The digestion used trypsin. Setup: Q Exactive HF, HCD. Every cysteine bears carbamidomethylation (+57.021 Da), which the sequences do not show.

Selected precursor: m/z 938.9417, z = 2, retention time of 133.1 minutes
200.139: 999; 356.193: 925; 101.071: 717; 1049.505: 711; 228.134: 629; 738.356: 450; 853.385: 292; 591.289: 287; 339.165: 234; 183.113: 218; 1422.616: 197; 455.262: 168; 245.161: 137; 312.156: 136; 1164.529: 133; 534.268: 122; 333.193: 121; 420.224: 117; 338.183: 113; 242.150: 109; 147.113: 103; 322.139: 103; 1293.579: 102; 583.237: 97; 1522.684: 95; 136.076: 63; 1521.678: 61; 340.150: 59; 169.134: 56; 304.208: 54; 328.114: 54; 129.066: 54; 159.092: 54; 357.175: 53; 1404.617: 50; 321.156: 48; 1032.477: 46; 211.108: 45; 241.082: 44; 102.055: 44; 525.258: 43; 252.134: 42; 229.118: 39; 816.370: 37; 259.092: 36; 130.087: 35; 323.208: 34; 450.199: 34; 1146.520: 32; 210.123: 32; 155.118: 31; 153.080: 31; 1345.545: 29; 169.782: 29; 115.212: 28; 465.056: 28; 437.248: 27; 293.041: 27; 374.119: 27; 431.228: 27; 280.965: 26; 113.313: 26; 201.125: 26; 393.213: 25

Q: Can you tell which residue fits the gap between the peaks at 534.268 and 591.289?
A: Delta = 57.021; match: glycine (G) (residue mass 57.021).

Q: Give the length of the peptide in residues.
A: It contains 16 residues.

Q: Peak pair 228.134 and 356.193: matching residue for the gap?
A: That is a gap of 128.059, so it matches glutamine (Q) (residue mass 128.059).

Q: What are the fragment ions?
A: 147.113: y1, 333.193: y2, 420.224: y3, 534.268: y4, 591.289: y5, 738.356: y6, 853.385: y7, 1049.505: y9, 525.258: y9++, 1164.529: y10, 1293.579: y11, 1422.616: y12, 1521.678: y13, 228.134: b2, 356.193: b3, 455.262: b4, 130.087: y1-NH3, 1032.477: y9-NH3, 1146.520: y10-H2O, 1404.617: y12-H2O, 816.370: y14-H2O++, 210.123: b2-H2O, 211.108: b2-NH3, 338.183: b3-H2O, 339.165: b3-NH3, 437.248: b4-H2O, 200.139: a2, 201.125: int. VE-CO, 229.118: int. VE, 241.082: int. EE-H2O, 242.150: int. LQ, 259.092: int. EE, 312.156: int. DPV, 357.175: int. QVE, 374.119: int. EED, 101.071: Imm-Q, 102.055: Imm-E, 159.092: Imm-W, 1522.684: y13 M+1

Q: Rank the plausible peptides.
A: NLQVEEDPVDFGNSWK (almost certain, 99%)

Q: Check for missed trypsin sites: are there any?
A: Zero.